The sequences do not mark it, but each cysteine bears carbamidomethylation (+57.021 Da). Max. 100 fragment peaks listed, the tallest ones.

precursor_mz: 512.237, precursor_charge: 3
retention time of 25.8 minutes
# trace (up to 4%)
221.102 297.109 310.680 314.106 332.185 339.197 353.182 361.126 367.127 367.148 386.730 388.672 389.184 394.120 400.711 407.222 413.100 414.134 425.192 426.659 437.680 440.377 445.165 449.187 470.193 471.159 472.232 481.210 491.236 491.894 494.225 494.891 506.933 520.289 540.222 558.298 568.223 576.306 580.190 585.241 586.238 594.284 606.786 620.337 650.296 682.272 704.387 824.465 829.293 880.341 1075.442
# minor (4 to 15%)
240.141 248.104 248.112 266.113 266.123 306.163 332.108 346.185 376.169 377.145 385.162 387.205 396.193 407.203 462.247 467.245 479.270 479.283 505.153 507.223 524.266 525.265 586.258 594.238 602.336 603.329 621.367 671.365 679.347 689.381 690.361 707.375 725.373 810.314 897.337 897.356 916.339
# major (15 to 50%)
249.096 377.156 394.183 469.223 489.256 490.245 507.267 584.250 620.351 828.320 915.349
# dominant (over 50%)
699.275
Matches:
#1 QHQLLSEDDYMR [0.99]
PTMs: none
Intensity explained: 64%
Species: Caulobacter vibrioides
Precursor neutral mass: 1533.689 Da
Order not fixed by the main ion series: Q1-H2, M11-R12
Peak assignments:
m/z 306.163: y2
m/z 469.223: y3
m/z 584.250: y4
m/z 699.275: y5
m/z 828.320: y6
m/z 915.349: y7
m/z 266.123: b2
m/z 394.183: b3
m/z 507.267: b4
m/z 620.351: b5
m/z 310.680: b5^2+
m/z 810.314: y6-H2O
m/z 897.337: y7-H2O
m/z 248.112: b2-H2O
m/z 249.096: b2-NH3
m/z 376.169: b3-H2O
m/z 377.156: b3-NH3
m/z 489.256: b4-H2O
m/z 490.245: b4-NH3
m/z 602.336: b5-H2O
m/z 603.329: b5-NH3
m/z 690.361: b6-NH3
m/z 479.270: a4
m/z 332.108: int(SED)

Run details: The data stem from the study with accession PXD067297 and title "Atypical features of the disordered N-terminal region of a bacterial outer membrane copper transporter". Taxonomy: Caulobacter vibrioides NA1000. Recorded for this sample: strain: NA1000; medium: PYE. The digest was prepared with trypsin. Recorded on timsTOF Pro.